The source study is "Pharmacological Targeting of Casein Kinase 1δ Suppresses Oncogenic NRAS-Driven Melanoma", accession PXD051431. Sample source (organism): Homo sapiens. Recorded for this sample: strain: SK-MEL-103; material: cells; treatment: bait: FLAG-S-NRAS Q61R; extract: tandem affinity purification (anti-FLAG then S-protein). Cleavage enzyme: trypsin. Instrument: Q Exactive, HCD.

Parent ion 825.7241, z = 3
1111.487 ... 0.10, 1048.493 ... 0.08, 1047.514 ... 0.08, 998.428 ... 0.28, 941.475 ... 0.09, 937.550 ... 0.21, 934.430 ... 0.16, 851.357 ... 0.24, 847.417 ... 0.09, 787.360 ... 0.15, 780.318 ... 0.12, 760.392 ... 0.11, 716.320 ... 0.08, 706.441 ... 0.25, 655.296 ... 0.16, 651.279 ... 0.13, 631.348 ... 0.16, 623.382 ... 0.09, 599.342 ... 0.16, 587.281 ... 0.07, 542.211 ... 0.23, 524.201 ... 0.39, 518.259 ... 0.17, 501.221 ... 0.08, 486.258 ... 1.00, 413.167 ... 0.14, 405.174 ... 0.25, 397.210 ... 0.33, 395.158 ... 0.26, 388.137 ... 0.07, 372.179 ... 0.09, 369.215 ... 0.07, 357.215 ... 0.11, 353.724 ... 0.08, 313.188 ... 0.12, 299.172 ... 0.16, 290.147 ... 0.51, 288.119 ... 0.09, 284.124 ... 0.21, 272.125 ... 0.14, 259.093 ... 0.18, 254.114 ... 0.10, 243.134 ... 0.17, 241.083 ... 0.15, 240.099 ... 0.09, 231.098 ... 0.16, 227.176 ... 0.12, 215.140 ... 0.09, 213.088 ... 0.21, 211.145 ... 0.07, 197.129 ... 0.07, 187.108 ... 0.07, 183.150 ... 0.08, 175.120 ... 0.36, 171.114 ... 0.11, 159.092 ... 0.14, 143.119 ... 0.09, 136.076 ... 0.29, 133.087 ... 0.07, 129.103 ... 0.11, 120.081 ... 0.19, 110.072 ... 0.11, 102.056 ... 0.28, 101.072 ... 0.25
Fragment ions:
- 175.120: y1 +R
- 290.147: y2 +D
- 405.174: y3 +N[Deamidated]
- 518.259: y4 +L
- 631.348: y5 +L
- 760.392: y6 +E
- 847.417: y7 +S
- 1048.493: y9 +SN
- 171.114: b2 +LG
- 299.172: b3 +Q
- 143.119: a2
- 372.179: LEE internal
- 388.137: EEE internal
- 501.221: LEEE internal
- 101.072: immonium Q
- 102.056: immonium E
Candidates, best first:
1. LGQLEEELEEEQSNSELLN[Deamidated]DR: 99%
Formula: C101H163N27O45; Calculated monoisotopic mass: 2474.1296 Da; Mass error: +8.4 ppm; Bonds covered: 10 of 20; Protein: Myosin-14 (MYH14, Q7Z406); Precursor neutral mass: 2474.150 Da; Order not fixed by the main ion series: L1-G2, L4-Q12, S13-N14